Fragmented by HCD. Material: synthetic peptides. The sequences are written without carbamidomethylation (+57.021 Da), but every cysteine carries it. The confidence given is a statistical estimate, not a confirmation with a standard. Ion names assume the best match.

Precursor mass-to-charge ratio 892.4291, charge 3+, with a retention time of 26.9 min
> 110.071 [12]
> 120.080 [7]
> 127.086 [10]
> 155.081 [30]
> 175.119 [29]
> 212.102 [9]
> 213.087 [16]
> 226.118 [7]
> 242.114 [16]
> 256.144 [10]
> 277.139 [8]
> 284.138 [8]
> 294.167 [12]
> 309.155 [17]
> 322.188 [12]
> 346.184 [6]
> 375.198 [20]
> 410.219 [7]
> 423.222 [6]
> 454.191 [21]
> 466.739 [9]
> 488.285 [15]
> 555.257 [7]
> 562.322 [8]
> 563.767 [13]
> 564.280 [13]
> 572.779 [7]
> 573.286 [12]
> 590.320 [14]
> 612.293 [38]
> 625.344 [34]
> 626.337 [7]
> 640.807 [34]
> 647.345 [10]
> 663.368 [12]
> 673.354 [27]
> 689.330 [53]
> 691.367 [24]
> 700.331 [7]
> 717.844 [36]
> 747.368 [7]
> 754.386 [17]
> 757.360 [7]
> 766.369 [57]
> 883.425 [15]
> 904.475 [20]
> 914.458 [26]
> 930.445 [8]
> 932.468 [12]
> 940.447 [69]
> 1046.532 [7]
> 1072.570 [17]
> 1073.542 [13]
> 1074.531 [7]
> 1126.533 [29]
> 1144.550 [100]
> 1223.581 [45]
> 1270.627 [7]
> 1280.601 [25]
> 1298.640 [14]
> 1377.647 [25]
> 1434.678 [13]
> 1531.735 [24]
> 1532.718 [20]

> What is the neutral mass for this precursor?
M = (m/z − 1.00728) × 3 = 2674.265 Da.

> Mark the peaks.
175.119: y1 +R
375.198: y3 +AE
488.285: y4 +L
625.344: y5 +H
754.386: y6 +E
883.425: y7 +E
940.447: y8 +G
1126.533: y9 +W
563.767: y9^2
1223.581: y10 +P
612.293: y10^2
1280.601: y11 +G
640.807: y11^2
1377.647: y12 +P
689.330: y12^2
1434.678: y13 +G
717.844: y13^2
1531.735: y14 +P
766.369: y14^2
294.167: b2 +HR
590.320: b6
691.367: b7 +T
346.184: b7^2
423.222: b9^2 +PG
932.468: b10 +S
466.739: b10^2
1144.550: b12 +PD
572.779: b12^2
555.257: y9-NH3^2
757.360: y14-H2O^2
277.139: b2-NH3
573.286: b6-NH3
673.354: b7-H2O
914.458: b10-H2O
1532.718: b17-NH3
562.322: a6
663.368: a7
904.475: a10
127.086: int GP-CO
155.081: int GP
212.102: int GPG
213.087: int PD
226.118: int GPA
242.114: int PGS
256.144: int PW-CO
284.138: int PW
309.155: int PGPG
322.188: int HLA
454.191: int PGSPD
110.071: Imm-H

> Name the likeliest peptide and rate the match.
HRGPAATPGSPDPGPGPWGEEHLAER [99%]

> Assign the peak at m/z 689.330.
The peak at m/z 689.330 is y12^2: the last 12 residues (PGPWGEEHLAER), charge 2+.